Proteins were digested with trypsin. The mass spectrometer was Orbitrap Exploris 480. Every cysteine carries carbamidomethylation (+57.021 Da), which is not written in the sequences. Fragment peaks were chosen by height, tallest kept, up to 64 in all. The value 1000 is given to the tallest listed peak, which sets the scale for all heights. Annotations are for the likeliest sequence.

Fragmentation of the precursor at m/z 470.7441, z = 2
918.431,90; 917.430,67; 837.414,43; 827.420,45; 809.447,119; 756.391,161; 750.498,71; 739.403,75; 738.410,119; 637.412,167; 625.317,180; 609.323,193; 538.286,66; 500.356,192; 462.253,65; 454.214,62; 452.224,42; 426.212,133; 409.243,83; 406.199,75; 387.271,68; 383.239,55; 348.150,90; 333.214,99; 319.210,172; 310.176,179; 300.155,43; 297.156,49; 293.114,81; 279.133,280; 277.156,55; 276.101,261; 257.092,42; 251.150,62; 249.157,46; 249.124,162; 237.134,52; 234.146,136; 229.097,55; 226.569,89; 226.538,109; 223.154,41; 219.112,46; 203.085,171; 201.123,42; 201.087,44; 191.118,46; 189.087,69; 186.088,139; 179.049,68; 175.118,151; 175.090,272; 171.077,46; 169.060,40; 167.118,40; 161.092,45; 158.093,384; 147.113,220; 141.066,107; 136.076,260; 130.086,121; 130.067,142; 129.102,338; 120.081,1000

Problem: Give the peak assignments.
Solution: y1-H2O = 129.102; y1-NH3 = 130.086; Y immonium = 136.076; y1 = 147.113; a2 = 175.090; b2 = 203.085; y2 = 234.146; y3 = 333.214; IYE internal = 406.199; y4 = 462.253; y5 = 625.317; y6 = 738.410; y7 = 809.447

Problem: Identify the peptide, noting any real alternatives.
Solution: MAIYEVSK
Est. probability: 99%